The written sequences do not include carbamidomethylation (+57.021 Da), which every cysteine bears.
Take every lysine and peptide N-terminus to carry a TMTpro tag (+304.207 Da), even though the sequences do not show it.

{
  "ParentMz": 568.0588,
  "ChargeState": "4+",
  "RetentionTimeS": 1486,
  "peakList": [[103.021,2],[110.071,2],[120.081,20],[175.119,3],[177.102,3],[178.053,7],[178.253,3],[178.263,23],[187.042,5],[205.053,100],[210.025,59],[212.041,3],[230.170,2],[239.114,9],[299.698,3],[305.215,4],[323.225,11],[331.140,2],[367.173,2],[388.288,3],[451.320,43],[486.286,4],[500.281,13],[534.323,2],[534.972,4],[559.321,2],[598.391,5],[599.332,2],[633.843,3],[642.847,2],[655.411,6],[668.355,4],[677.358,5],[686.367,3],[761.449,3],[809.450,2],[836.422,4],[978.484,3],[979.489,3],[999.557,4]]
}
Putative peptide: THQVSAAPTSSAGDGFK
Confidence: probable
Competing matches: nothing close
Calculated mass: 2268.1996 Da | Source protein: Sterol carrier protein 2 (Scp2, P32020) | Protein positions: 416-432 | Measured neutral mass: 2268.206 Da
Identified fragments: imm. H (110.071); imm. F (120.081); y2++ (299.698); intact tag (305.215); y1+ (451.320); b7++ (500.281); y2+ (598.391); b9++ (599.332); b10-H2O++ (633.843); b10++ (642.847); y3+ (655.411); b11-H2O++ (677.358); b11++ (686.367); y5-H2O+ (809.450); b15++ (836.422); b7+ (999.557)

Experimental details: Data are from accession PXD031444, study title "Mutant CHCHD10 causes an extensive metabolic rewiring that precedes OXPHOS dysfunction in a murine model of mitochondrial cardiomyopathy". Sample origin: Mus musculus. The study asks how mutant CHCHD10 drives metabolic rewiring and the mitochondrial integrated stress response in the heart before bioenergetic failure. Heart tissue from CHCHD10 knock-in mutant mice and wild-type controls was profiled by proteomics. Experimental condition: material: heart. Cleavage enzyme: trypsin. The measurements used Orbitrap Fusion Lumos as the mass spectrometer and HCD for fragmentation.